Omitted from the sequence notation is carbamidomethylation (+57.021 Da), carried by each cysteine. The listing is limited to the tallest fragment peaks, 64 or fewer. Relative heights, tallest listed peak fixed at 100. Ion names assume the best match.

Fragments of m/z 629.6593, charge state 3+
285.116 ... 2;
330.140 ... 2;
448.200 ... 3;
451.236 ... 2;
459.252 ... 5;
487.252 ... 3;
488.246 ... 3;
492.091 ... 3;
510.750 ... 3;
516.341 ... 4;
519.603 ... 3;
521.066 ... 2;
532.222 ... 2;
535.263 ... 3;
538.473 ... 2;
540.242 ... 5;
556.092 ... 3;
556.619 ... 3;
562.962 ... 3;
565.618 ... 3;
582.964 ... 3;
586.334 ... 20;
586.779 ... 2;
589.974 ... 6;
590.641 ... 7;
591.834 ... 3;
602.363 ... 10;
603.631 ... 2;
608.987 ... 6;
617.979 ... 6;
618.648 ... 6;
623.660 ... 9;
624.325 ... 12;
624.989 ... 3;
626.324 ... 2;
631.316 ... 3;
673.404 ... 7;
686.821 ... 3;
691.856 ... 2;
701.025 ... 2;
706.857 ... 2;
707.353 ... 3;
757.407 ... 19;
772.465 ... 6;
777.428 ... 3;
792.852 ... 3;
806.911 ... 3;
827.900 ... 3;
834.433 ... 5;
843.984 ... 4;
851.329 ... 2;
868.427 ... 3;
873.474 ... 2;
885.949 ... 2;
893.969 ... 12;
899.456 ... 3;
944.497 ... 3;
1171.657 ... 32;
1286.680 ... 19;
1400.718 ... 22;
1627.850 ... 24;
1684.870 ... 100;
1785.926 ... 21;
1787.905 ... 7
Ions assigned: 602.363: y5; 673.404: y6 +A; 772.465: y7 +V; 1171.657: y11; 586.334: y11 2+; 1286.680: y12 +D; 1400.718: y13 +N; 757.407: y14 2+ +L; 1627.850: y15 +N; 1684.870: y16 +G; 1785.926: y17 +T; 487.252: b5; 686.821: b14 2+; 691.856: y13-H2O 2+; 834.433: y16-NH3 2+; 623.660: precursor-H2O 3+
Best candidate: TTGNLNDARGDVASLNLR [99%]
Chemical formula: C76H131N27O29 | Theoretical neutral mass: 1885.9606 Da | Intensity explained: 63% | Cleavages seen: 11 of 17 | Protein match: TonB-dependent outer membrane receptor (CCNA_01034, A0A0H3C8G9) | Organism: Caulobacter vibrioides | Order taken from the database: A8-D11, L15-R18

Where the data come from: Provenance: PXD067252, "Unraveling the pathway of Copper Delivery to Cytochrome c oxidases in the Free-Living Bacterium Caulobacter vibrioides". Organism(s): Caulobacter vibrioides NA1000. Washed cell pellets lysed by pressure disruption with 0.01% SDS; FASP with DTT/iodoacetamide and overnight trypsin digestion; nanoElute C18 25 cm nano-LC coupled to timsTOF Pro, DDA-PASEF, Mascot search. Conditions of this sample: strain: NA1000; material: whole cells. Protease used: trypsin. Mass spectrometer used: timsTOF Pro.